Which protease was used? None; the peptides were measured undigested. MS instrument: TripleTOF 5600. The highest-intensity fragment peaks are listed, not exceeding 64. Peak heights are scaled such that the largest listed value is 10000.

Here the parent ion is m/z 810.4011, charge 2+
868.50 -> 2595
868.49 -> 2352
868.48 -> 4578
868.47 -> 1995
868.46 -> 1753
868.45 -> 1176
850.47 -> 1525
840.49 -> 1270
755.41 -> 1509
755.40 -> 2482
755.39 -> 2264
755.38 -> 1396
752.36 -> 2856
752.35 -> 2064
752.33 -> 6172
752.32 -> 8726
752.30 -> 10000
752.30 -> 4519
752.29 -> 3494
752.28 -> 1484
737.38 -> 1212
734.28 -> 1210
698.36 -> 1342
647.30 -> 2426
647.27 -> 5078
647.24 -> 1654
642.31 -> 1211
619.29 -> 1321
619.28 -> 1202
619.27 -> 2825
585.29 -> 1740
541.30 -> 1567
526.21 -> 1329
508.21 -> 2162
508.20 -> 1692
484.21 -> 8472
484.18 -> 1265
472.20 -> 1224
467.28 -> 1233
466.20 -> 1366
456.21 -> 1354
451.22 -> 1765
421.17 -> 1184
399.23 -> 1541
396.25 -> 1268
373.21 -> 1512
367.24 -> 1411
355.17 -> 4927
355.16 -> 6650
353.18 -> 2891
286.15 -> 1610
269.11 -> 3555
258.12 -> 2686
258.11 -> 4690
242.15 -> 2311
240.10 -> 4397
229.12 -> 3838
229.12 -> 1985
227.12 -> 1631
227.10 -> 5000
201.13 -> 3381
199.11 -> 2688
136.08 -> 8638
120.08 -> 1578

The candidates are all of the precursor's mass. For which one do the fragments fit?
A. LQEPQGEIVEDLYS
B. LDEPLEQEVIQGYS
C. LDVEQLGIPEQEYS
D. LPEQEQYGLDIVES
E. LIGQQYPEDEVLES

C, that is, LDVEQLGIPEQEYS.

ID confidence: almost certain, 99%
Annotation:
- y2, 269.11
- y4, 526.21
- y6, 752.30
- b2, 229.12
- b5, 585.29
- b6, 698.36
- b7, 755.40
- b8, 868.48
- y4-H2O, 508.21
- b7-H2O, 737.38
- b8-H2O, 850.47
- a2, 201.13
- internal-PEQ, 355.16
- internal-DVEQ, 472.20
- internal-PEQEY, 647.27
- Y immonium, 136.08